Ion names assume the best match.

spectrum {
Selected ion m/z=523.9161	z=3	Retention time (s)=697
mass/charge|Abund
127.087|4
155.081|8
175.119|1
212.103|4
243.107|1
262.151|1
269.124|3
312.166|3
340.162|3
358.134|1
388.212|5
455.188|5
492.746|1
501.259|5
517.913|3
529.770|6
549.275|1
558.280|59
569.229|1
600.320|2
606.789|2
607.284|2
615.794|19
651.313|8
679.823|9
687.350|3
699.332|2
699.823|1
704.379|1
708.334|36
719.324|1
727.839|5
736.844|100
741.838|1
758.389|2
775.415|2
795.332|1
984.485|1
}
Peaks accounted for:
  175.119 y1
  262.151 y2
  704.379 y7
  775.415 y8
  388.212 y8++
  501.259 y10++
  529.770 y11++
  558.280 y12++
  615.794 y13++
  651.313 y14++
  679.823 y15++
  708.334 y16++
  736.844 y17++
  155.081 b2
  212.103 b3
  269.124 b4
  340.162 b5
  455.188 b6
  569.229 b8
  795.332 b10
  600.320 y6-NH3
  687.350 y7-NH3
  758.389 y8-NH3
  984.485 y10-NH3
  492.746 y10-NH3++
  549.275 y12-H2O++
  606.789 y13-H2O++
  607.284 y13-NH3++
  699.332 y16-H2O++
  699.823 y16-NH3++
  727.839 y17-H2O++
  127.087 a2
  312.166 a5
  517.913 prec-H2O+++
  243.107 int. GGGA
Candidate: PGGGADGGPEASGAARSR
Assignment confidence: very strong, 99%
Alternatives: none in contention
Elemental formula: C61H100N24O25
Theoretical neutral mass: 1568.7291 Da
Bond coverage: 12 of 17
Observed mass: 1568.726 Da

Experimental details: Recorded for this sample: run type: standard. MS/MS fragmentation: HCD. The sample consists of synthetic peptides.